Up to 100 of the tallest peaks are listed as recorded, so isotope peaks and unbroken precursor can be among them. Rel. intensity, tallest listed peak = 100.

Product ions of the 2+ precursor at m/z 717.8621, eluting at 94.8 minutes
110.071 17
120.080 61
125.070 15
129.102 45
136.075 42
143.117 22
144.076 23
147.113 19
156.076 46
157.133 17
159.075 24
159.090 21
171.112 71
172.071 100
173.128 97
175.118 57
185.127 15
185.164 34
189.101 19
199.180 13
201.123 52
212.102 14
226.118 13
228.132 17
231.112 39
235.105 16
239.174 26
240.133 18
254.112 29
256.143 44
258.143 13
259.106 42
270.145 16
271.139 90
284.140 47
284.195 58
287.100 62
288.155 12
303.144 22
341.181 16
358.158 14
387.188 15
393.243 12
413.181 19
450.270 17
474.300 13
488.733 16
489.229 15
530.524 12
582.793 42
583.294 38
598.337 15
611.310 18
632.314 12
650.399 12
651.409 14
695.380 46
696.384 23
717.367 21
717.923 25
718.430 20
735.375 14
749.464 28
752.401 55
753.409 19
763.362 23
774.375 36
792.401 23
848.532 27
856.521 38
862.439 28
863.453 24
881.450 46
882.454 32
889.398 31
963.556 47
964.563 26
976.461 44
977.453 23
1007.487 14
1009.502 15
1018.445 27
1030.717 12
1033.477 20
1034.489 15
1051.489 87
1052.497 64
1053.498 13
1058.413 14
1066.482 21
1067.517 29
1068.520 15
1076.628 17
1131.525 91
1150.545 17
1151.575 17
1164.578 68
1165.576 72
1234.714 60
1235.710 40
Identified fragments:
156.08,y(1)+
303.14,y(2)+
598.34,y(5)+
695.38,y(6)+
752.40,y(7)+
881.45,y(8)+
1067.52,y(9)+
1164.58,y(10)+
582.79,y(10)++
172.07,b(2)+
271.14,b(3)+
254.11,b(3)-NH3+
144.08,a(2)+
413.18,PWE internal
110.07,immonium H
120.08,immonium F
159.09,immonium W
583.29,y(10)++ isotope
696.38,y(6)+ isotope
753.41,y(7)+ isotope
882.45,y(8)+ isotope
1068.52,y(9)+ isotope
1165.58,y(10)+ isotope
Match: NGVPWEGPPVVFH
Est. probability: 99%
Close rivals: none close
Precursor error: +0.3 ppm
Observed mass: 1433.710 Da
Residues whose order the peaks leave open: N1-G2, P9-V11

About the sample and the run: The sample: organism: bacterioplankton community (unclassified bacteria); material: seawater, 0.2-3 µm filter fraction (free-living bacteria); setting: coastal North Sea, 1 m depth, spring phytoplankton bloom; time: sampling day 7; time of day: 9 pm (late); fraction: gel slice 19. Enzyme: trypsin. Spectra from Q Exactive, fragmentation method HCD.